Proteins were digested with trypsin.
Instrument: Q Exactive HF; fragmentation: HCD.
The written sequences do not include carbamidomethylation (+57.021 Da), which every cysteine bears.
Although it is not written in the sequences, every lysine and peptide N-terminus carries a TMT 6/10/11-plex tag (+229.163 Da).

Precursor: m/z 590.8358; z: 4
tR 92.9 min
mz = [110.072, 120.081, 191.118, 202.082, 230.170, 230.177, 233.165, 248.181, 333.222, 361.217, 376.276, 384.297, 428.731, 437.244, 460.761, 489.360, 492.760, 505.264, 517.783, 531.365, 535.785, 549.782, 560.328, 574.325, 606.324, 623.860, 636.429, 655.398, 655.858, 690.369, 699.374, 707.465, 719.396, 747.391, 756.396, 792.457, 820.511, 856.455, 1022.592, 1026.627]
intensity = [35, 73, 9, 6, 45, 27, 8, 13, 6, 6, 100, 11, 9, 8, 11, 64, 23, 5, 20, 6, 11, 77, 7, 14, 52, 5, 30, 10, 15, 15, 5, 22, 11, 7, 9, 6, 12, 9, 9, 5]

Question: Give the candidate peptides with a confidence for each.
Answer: GAM(ox)ITHQNIVSNAAAFLK (very strong, 99%)

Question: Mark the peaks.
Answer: y1 376.276; b8++ 549.782; immonium F 120.081; y2 489.360; b9++ 606.324; tag ion 230.170; immonium H 110.072; y3 636.429; b7++ 492.760; y4 707.465; b10++ 655.858; b11-H2O++ 690.369; b5 719.396; b5-CH4SO 655.398; b12++ 756.396; b6++ 428.731; b6 856.455; b12-H2O++ 747.391; b6-CH4SO 792.457; int. SN 202.082; b11++ 699.374; b3 505.264

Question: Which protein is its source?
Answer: Long-chain-fatty-acid--CoA ligase 5 (ACSL5, Q9ULC5), residues 270 to 287.

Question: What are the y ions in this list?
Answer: y1, y2, y3 and y4.

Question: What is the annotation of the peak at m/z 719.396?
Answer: Ion b5 is the peak at m/z 719.396: the first 5 residues (GAMIT), charge 1+.